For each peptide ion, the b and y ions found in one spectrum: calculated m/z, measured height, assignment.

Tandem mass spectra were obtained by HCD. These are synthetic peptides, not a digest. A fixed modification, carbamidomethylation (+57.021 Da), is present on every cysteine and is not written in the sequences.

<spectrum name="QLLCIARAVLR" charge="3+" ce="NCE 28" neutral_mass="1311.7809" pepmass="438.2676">
<mass_to_charge>175.119 242.150 288.203 307.708 343.227 355.234 387.271 399.769 458.309 479.784 536.326 592.868</mass_to_charge>
<rel_int>0.04 0.03 0.02 0.03 0.19 0.02 0.01 0.39 0.04 0.98 1.00 0.13</rel_int>
<assignment>"y1+" "b2+" "y2+" "y5++" "y6++" "b3+" "y3+" "y7++" "y4+" "y8++" "y9++" "y10++"</assignment>
</spectrum>

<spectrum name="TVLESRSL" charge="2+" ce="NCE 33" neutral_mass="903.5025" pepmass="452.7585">
<mass_to_charge>201.123 375.235 462.267 591.310 686.383 704.394 803.462</mass_to_charge>
<rel_int>0.23 0.01 0.34 0.40 0.03 1.00 0.03</rel_int>
<assignment>"b2+" "y3+" "y4+" "y5+" "b6+" "y6+" "y7+"</assignment>
</spectrum>

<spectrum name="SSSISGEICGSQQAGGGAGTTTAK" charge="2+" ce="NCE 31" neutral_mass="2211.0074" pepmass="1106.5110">
<mass_to_charge>147.113 175.071 218.150 262.103 319.198 375.187 420.245 462.219 519.241 521.293 578.314 648.284 649.352 706.373 726.331 761.368 763.394 782.873 820.416 891.453 919.421 1019.512 1147.570 1234.602 1291.624 1451.654 1564.738 1693.781 1750.802 1837.834</mass_to_charge>
<rel_int>0.14 0.04 0.13 0.15 0.20 0.10 0.21 0.07 0.04 0.10 0.43 0.18 0.13 0.25 0.12 0.11 0.34 0.06 1.00 0.80 0.04 0.35 0.20 0.20 0.72 0.95 0.40 0.09 0.19 0.18</rel_int>
<assignment>"y1+" "b2+" "y2+" "b3+" "y3+" "b4+" "y4+" "b5+" "b6+" "y5+" "y6+" "b7+" "y7+" "y8+" "y16++" "b8+" "y9+" "y17++" "y10+" "y11+" "y20++" "y12+" "y13+" "y14+" "y15+" "y16+" "y17+" "y18+" "y19+" "y20+"</assignment>
</spectrum>

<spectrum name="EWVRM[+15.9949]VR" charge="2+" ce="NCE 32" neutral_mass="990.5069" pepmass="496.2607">
<mass_to_charge>175.119 274.187 316.129 431.739 571.299 718.334 817.403</mass_to_charge>
<rel_int>1.00 0.21 0.46 0.98 0.20 0.07 0.25</rel_int>
<assignment>"y1+" "y2+" "b2+" "y6++" "b4+" "b5+" "b6+"</assignment>
</spectrum>

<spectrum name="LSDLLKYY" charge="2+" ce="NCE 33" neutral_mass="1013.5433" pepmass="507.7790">
<mass_to_charge>182.081 201.123 316.150 345.145 350.207 429.234 473.239 542.318 586.324 670.413 699.408 814.435 833.477 901.467</mass_to_charge>
<rel_int>0.59 0.49 1.00 0.24 0.01 0.42 0.70 0.05 0.23 0.02 0.11 0.18 0.14 0.27</rel_int>
<assignment>"y1+" "b2+" "b3+" "y2+" "y5++" "b4+" "y3+" "b5+" "y4+" "b6+" "y5+" "y6+" "b7+" "y7+"</assignment>
</spectrum>

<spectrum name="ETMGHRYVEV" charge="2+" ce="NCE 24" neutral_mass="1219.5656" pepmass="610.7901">
<mass_to_charge>118.086 231.098 247.129 346.197 401.714 430.225 438.195 487.729 495.745 546.269 552.251 556.218 665.362 712.320 802.421 859.442 875.383 974.451 990.483 1103.494</mass_to_charge>
<rel_int>0.03 0.13 0.09 0.03 0.03 0.05 0.07 0.43 0.27 0.17 1.00 0.07 0.12 0.07 0.11 0.28 0.04 0.24 0.19 0.05</rel_int>
<assignment>"y1+" "b2+" "y2+" "y3+" "y6++" "y7++" "b7++" "b8++" "y8++" "y9++" "b9++" "b5+" "y5+" "b6+" "y6+" "y7+" "b7+" "b8+" "y8+" "b9+"</assignment>
</spectrum>

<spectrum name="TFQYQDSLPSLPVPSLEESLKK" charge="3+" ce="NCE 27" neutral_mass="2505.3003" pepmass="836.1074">
<mass_to_charge>147.113 249.123 275.208 377.182 475.324 515.793 540.245 604.366 613.853 668.304 670.395 733.409 762.438 783.331 818.980 846.493 862.496 870.363 920.009 933.525 983.447 984.038 1030.578 1065.570 1129.599 1167.532 1226.699 1280.616 1339.783 1426.815 1476.737 1523.868</mass_to_charge>
<rel_int>0.03 0.21 0.02 0.28 0.03 0.79 0.10 0.03 0.38 0.06 0.10 0.04 0.70 0.06 0.11 0.03 0.09 0.07 0.17 0.05 0.26 0.15 1.00 0.28 0.20 0.05 0.88 0.07 0.03 0.02 0.01 0.21</rel_int>
<assignment>"y1+" "b2+" "y2+" "b3+" "y4+" "y9++" "b4+" "y5+" "y11++" "b5+" "y12++" "y6+" "y14++" "b6+" "y15++" "y7+" "y16++" "b7+" "y17++" "y8+" "b8+" "y18++" "y9+" "y19++" "y20++" "b10+" "y11+" "b11+" "y12+" "y13+" "b13+" "y14+"</assignment>
</spectrum>

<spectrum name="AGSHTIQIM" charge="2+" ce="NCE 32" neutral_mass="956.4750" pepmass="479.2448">
<mass_to_charge>129.066 150.058 263.142 284.148 348.177 353.157 454.204 567.289 695.347 808.431</mass_to_charge>
<rel_int>0.05 0.83 0.24 0.04 0.13 0.11 0.37 0.47 1.00 0.15</rel_int>
<assignment>"b2+" "y1+" "y2+" "b6++" "b7++" "b4+" "b5+" "b6+" "b7+" "b8+"</assignment>
</spectrum>

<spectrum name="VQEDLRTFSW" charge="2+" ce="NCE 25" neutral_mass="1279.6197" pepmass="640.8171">
<mass_to_charge>205.097 228.134 292.129 357.177 439.198 472.204 495.256 538.772 540.245 585.288 591.283 696.346 741.389 809.430 842.437 924.457 989.505 1053.500 1076.537 1181.559</mass_to_charge>
<rel_int>0.26 0.59 0.32 0.07 0.01 0.03 0.02 0.05 0.02 0.02 0.15 0.10 0.06 0.16 0.04 0.21 0.23 1.00 0.23 0.05</rel_int>
<assignment>"y1+" "b2+" "y2+" "b3+" "y3+" "b4+" "b8++" "b9++" "y4+" "b5+" "y9++" "y5+" "b6+" "y6+" "b7+" "y7+" "b8+" "y8+" "b9+" "y9+"</assignment>
</spectrum>